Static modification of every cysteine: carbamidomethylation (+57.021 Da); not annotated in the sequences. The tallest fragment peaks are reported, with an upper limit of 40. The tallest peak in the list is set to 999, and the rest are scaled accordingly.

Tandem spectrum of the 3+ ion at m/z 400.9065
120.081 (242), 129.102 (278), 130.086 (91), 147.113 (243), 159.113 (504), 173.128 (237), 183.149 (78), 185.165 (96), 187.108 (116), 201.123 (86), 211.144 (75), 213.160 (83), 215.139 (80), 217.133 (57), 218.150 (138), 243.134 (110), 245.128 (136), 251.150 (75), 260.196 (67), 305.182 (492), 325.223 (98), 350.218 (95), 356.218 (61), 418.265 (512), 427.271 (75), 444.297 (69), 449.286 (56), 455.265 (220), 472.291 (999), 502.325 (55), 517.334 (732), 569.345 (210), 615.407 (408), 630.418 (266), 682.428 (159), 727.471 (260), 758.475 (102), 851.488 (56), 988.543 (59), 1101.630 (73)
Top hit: VLHVIESYLK 90%
Intensity explained: 15% | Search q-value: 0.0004 | Residues whose order the peaks leave open: I5-Y8
Assignments: y1-H2O = 129.102; y1-NH3 = 130.086; y1 = 147.113; a2 = 185.165; b2 = 213.160; y2 = 260.196; b3 = 350.218; b4 = 449.286; y7 = 851.488; y8 = 988.543; y9 = 1101.630

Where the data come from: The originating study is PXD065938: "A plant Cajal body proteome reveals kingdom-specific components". The biological source of the sample is Nicotiana benthamiana. Sample details: material: leaf nuclear fractions and isolated Cajal bodies; extract: fluorescence-activated sorted nuclei and particles, crosslink reversed; method: label-free, Orbitrap Exploris 480, top20 HCD; pooled peak list. Digestion enzyme: trypsin. These are deconvoluted peaks, so an ion of higher charge, the precursor included, can appear at its 1+ m/z.